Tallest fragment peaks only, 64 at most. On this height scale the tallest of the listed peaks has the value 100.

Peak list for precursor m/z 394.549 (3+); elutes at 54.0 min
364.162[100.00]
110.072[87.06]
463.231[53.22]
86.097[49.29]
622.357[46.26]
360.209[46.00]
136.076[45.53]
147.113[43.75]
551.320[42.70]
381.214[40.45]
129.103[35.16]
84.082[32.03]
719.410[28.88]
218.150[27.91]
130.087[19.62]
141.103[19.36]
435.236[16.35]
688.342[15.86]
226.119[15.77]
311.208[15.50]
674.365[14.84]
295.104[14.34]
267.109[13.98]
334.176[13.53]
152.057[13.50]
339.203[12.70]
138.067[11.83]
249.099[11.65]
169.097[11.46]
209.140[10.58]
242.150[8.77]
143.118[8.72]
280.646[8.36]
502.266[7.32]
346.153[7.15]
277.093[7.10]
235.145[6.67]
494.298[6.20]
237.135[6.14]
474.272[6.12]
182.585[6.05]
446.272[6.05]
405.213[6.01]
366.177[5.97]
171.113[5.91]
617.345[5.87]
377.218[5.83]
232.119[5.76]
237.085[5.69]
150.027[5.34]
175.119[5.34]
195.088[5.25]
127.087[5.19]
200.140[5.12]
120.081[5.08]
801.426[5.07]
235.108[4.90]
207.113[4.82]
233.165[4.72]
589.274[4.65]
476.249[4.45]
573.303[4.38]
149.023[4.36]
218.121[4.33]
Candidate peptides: {"PEHVPAGIYAK": "near certain, 99%"}
Chemical formula: C55H84N14O15
Calculated mass: 1180.6241 Da
Share of listed intensity explained: 85%
Backbone bonds with an ion: 8 of 10
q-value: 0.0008
Observed mass: 1180.625 Da
Residues whose order the peaks leave open: P1-H3
Interpreted peaks: 84.082 [imm(K-NH3)]; 86.097 [imm(L/I)]; 110.072 [imm(H)]; 129.103 [y1-H2O+]; 130.087 [y1-NH3+]; 136.076 [imm(Y)]; 141.103 [int. PA-CO]; 143.118 [int. GI-CO]; 147.113 [y1+]; 169.097 [int. PA]; 171.113 [int. GI]; 182.585 [b3++]; 200.140 [y2-H2O+]; 207.113 [int. YA-CO]; 209.140 [int. HV-CO]; 218.150 [y2+]; 226.119 [int. PAG]; 232.119 [b4++]; 235.108 [int. YA]; 237.135 [int. HV]; 242.150 [int. AGI]; 249.099 [int. EH-H2O]; 267.109 [int. EH]; 280.646 [b5++]; 334.176 [int. GIY]; 339.203 [int. PAGI]; 346.153 [b3-H2O+]; 360.209 [y7++]; 364.162 [b3+]; 366.177 [int. EHV]; 381.214 [y3+]; 405.213 [int. AGIY]; 435.236 [a4+]; 463.231 [b4+]; 494.298 [y4+]; 502.266 [int. PAGIY]; 551.320 [y5+]; 573.303 [int. PAGIYA]; 622.357 [y6+]; 688.342 [b7+]; 719.410 [y7+]; 801.426 [b8+]

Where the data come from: Proteins were cut into peptides with trypsin. Spectra were recorded on Q Exactive HF using HCD fragmentation.